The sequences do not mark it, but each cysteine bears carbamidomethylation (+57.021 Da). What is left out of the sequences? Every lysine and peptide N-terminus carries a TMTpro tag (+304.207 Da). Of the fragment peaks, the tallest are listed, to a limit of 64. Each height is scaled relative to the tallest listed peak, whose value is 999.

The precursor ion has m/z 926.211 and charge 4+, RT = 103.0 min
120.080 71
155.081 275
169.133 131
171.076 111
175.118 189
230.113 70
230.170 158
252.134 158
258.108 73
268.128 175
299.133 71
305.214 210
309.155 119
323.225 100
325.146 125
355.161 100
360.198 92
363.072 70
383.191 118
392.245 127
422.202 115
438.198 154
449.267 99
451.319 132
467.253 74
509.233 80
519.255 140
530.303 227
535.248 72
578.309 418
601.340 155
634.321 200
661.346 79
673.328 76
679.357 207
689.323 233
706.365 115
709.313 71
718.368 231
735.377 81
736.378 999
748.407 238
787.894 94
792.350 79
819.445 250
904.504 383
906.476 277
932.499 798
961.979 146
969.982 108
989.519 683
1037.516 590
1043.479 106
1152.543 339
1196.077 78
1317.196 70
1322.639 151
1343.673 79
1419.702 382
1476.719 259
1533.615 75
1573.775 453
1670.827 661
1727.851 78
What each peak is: 736.378 is b5, 932.499 is b7, 989.519 is b8, 1670.827 is y17, 1037.516 is y10, 1573.775 is y16, 578.309 is b3, 904.504 is a7, 1419.702 is y14, 1152.543 is y11, 906.476 is y9, 155.081 is int. GP, 1476.719 is y15, 819.445 is y8, 748.407 is y7, 718.368 is b5-H2O, 530.303 is y5, 305.214 is whole tag, 679.357 is b4, 175.118 is y1, 268.128 is int. GPP[Oxidation], 252.134 is int. PGP, 601.340 is y6, 438.198 is int. P[Oxidation]GP[Oxidation]PG, 1322.639 is y13, 519.255 is int. P[Oxidation]PGPPG, 392.245 is b1, 309.155 is int. GPPG, 383.191 is int. PGID, 171.076 is int. P[Oxidation]G, 355.161 is int. PP[Oxidation]GS, 449.267 is b2, 360.198 is y3, 661.346 is b4-H2O, 1343.673 is b12, 1727.851 is y18, 258.108 is int. P[Oxidation]GS, 535.248 is int. P[Oxidation]GP[Oxidation]PGP, 120.080 is imm(F)
Proposed peptides:
#1 SGETGPVGPP[Oxidation]GSP[Oxidation]GP[Oxidation]PGPPGPPGPGIDMSAFAGLGQR | less likely, 20%
#2 SGETGPVGP[Oxidation]PGSP[Oxidation]GPP[Oxidation]GPPGPPGPGIDMSAFAGLGQR | less likely, 20%
#3 SGETGPVGP[Oxidation]PGSP[Oxidation]GPPGPP[Oxidation]GPPGPGIDMSAFAGLGQR | less likely, 20%
Same sequence; the site is what is uncertain.

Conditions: The biological material was derived from Mus musculus. Sample details: material: chondrocytes; extract: total protein (unenriched); fraction: 02. Proteolysis: trypsin. Analysis was carried out on Orbitrap Fusion Lumos.